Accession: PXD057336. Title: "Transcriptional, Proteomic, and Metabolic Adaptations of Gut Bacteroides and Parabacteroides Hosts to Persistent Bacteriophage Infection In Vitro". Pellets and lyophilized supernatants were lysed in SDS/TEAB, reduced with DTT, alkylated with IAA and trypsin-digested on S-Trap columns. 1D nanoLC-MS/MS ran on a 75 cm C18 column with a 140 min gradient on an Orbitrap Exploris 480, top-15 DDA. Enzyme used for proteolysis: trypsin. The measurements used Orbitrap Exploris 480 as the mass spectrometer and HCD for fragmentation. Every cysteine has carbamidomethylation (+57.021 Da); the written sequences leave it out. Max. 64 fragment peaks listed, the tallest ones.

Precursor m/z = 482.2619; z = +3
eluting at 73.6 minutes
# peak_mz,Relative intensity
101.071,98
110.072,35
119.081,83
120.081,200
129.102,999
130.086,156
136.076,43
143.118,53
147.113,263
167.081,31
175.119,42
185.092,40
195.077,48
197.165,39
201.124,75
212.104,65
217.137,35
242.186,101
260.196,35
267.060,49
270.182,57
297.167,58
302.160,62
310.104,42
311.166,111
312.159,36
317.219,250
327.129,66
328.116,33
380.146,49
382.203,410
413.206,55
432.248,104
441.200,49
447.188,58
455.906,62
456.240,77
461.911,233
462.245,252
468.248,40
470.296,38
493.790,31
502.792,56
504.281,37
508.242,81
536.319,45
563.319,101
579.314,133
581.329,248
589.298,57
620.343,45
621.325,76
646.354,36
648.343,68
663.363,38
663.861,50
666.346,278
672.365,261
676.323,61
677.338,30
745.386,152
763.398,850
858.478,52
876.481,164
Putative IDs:
1) TQ(-17.03)DIKLPSFDGLK (leaning)
Observed mass: 1443.764 Da
Fragment matches:
  120.081 imm. F
  129.102 y1-H2O
  130.086 y1-NH3
  147.113 y1
  185.092 a2
  195.077 b2-H2O
  242.186 y2-H2O
  260.196 y2
  310.104 b3-H2O
  317.219 y3
  328.116 b3
  382.203 y7++
  413.206 a4
  432.248 y4
  441.200 b4
  447.188 internal PSFD
  468.248 internal Q(-17.03)DIK
  470.296 internal DIKL
  493.790 y9-H2O++
  502.792 y9++
  579.314 y5
  663.363 y12-H2O++
  663.861 y12-H2O++ isotope
  666.346 y6
  672.365 y12++
  745.386 y7-H2O
  763.398 y7
  858.478 y8-H2O
  876.481 y8